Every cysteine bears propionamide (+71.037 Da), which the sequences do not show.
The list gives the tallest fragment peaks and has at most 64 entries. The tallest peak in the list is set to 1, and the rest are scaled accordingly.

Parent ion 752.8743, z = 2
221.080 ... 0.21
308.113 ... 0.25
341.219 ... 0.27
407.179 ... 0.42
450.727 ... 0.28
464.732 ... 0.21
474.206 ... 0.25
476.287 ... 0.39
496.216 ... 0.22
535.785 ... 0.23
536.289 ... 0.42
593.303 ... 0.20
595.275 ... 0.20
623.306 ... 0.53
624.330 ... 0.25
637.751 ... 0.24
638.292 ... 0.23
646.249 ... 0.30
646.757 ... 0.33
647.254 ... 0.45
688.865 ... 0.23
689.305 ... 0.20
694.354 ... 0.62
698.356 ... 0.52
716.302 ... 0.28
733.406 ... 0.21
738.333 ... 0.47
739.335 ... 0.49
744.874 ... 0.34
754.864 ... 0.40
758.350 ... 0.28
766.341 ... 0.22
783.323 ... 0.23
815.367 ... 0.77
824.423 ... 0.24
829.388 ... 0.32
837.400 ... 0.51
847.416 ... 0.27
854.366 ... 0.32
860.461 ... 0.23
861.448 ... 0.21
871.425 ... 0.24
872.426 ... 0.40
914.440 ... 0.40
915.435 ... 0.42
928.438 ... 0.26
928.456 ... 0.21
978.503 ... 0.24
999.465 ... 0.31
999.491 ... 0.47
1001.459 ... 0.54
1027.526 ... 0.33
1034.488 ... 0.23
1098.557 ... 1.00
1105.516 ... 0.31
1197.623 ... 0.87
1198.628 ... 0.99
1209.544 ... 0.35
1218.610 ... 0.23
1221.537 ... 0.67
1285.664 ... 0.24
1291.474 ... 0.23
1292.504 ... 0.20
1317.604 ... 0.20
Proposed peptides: {"GILGYTEHQVVSSD": 0.99}
Mods: none; Chemical formula: C65H101N17O24; Calculated mass: 1503.7205 Da; Error: +9.0 ppm; Cleavages seen: 8 of 13; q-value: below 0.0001; Protein's organism: Homo sapiens; Observed mass: 1503.734 Da; Peptide ends: one end was not made by the enzyme; Residues the ladder does not order: G1-L3, T6-H8, S13-D14
Interpreted peaks:
m/z 1098.56: b_10
m/z 1198.63: b_11 iso1
m/z 1197.62: b_11
m/z 1221.54: y_11
m/z 1001.46: y_9
m/z 999.49: b_9
m/z 407.18: y_4
m/z 341.22: b_4
m/z 308.11: y_3
m/z 871.43: b_8
m/z 496.22: int TEHQ
m/z 221.08: y_2
m/z 1317.60: y_12-NH3

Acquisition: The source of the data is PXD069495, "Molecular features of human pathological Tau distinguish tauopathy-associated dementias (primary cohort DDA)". The biological source of the sample is Homo sapiens. Recorded for this sample: material: cerebral cortex; clinical group: Alzheimer disease; extract: sarkosyl-insoluble fraction. The sample was digested using trypsin. Analysis was carried out on timsTOF Pro.